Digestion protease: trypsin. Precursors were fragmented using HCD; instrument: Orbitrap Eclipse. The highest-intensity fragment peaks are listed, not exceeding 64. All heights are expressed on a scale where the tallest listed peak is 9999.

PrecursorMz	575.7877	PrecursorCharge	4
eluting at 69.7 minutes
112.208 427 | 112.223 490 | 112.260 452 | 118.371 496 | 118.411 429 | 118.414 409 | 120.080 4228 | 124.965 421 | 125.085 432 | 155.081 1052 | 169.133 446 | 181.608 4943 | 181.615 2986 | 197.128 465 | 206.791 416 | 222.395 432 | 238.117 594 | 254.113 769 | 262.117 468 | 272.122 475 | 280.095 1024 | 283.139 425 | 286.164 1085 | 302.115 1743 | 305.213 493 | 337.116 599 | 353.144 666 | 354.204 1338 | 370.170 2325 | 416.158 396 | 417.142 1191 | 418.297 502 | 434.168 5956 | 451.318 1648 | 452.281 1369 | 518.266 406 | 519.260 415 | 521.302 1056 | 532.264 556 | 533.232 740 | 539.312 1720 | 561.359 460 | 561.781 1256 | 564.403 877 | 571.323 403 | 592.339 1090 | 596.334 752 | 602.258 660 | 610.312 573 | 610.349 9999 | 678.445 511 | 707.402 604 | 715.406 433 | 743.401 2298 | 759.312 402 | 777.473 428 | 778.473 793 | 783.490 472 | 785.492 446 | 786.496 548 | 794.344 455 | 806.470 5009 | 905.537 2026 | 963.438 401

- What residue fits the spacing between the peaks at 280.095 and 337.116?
  That is a gap of 57.021, so it matches glycine (G) (residue mass 57.021).

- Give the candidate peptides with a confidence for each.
  (tmtpro)-FSAPVVPSSFNFGGPAPGM(ox)N (confidence 0.99)

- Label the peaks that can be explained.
  280.095 = y2 | 337.116 = y3 | 434.168 = y4 | 602.258 = y6 | 452.281 = b1 | 539.312 = b2 | 610.349 = b3 | 707.402 = b4 | 806.470 = b5 | 905.537 = b6 | 370.170 = y4-CH4SO | 416.158 = y4-H2O | 417.142 = y4-NH3 | 521.302 = b2-H2O | 592.339 = b3-H2O | 778.473 = a5 | 155.081 = internal GP | 169.133 = internal PV-CO | 197.128 = internal PV | 254.113 = internal PSS-H2O | 262.117 = internal FN | 272.122 = internal PSS | 283.139 = internal GGPA | 302.115 = internal PGM(ox) | 533.232 = internal PSSFN | 120.080 = imm(F) | 305.213 = cleaved tag

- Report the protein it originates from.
  Importin-7 (IPO7, O95373), residues 1019 to 1038.

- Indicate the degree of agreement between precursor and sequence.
  That is an error of -2.2 ppm, since the calculated m/z is 575.7890.

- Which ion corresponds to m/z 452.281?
  Ion b1 is the peak at m/z 452.281: the first residue (F), charge 1+.

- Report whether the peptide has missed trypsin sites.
  Missed sites: 0.